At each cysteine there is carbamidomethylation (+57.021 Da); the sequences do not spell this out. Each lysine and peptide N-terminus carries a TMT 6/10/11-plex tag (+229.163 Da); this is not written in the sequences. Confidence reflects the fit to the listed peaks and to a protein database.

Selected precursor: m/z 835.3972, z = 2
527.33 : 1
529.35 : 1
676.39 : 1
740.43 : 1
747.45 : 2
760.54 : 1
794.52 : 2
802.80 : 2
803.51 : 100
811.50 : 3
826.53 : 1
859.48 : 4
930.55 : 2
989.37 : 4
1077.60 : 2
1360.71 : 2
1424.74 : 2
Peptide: SM(+15.99)EFAPCQVEAR 90%
Elemental formula: C67[13C]4H113N18[15N]O23S2
Calculated mass: 1668.7803 Da
Matched intensity: 11%
Cleavages seen: 4 of 11
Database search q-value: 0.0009
Protein: Nuclear pore membrane glycoprotein 210 (NUP210, Q8TEM1)
Peak assignments: 859.48 (y7+), 811.50 (b5+), 1077.60 (y9+), 1424.74 (b10+), 930.55 (y8+), 740.43 (b4+)

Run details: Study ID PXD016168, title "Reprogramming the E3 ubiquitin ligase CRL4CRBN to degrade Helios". Taxon: Homo sapiens. Experimental condition: run type: fraction series; strain: Jurkat; material: cells; health: T-cell acute lymphoblastic leukemia cell line; time: 4 hours; tmt channels: vehicle (DMSO) x3, ALV1 1 µM, ALV2 1 µM; fraction: 21. Cleavage enzyme: trypsin. Instrument: Orbitrap Fusion Lumos, CID. Fragment tolerance: 0.5 m/z.